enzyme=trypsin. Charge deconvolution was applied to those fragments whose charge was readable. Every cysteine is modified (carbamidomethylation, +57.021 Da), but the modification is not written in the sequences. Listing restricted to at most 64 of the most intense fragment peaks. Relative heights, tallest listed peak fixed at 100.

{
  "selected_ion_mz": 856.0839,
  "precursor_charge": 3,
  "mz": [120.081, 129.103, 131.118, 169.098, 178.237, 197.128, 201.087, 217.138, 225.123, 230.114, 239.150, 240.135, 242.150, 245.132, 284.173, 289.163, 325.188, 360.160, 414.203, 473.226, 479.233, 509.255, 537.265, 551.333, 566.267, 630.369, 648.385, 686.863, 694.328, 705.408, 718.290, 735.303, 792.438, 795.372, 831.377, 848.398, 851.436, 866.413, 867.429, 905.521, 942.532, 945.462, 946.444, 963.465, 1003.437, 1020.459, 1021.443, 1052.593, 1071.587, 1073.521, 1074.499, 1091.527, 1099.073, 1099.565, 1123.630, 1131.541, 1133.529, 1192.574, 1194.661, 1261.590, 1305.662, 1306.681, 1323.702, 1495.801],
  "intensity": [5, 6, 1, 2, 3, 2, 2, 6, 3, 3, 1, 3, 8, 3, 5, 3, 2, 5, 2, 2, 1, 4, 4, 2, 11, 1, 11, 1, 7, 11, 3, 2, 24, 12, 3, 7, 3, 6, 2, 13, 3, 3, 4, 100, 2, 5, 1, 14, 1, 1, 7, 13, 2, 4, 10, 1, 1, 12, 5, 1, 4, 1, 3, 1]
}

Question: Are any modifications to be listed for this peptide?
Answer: Yes, the peptide bears deamidation on N8.

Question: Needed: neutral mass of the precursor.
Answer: 2565.230 Da = 3 × (m/z − 1.00728).

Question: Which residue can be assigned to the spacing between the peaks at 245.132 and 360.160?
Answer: The observed gap, 115.028, agrees with the residue mass of aspartate (D), 115.027.

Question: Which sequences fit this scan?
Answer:
* MLDFNNIN[Deamidated]GLQLTQPATQGGYGGR - high

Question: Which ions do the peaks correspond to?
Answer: imm F = 120.081, int. PA = 169.098, a(2) = 217.138, int. TQ = 230.114, int. LQ = 242.150, b(2) = 245.132, y(3) = 289.163, b(3) = 360.160, y(10)-H2O++ = 473.226, y(5) = 509.255, y(11)-H2O++ = 537.265, y(6) = 566.267, y(7) = 694.328, b(6)-NH3 = 718.290, b(6) = 735.303, y(8) = 795.372, b(7)-NH3 = 831.377, b(7) = 848.398, y(9) = 866.413, y(10)-H2O = 945.462, y(10)-NH3 = 946.444, y(10) = 963.465, b(9) = 1020.459, y(11)-H2O = 1073.521, y(11)-NH3 = 1074.499, y(11) = 1091.527, b(10) = 1133.529, y(12) = 1192.574, b(11) = 1261.590, y(13) = 1305.662

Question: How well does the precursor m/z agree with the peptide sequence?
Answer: +0.7 ppm, based on a calculated m/z of 856.0833.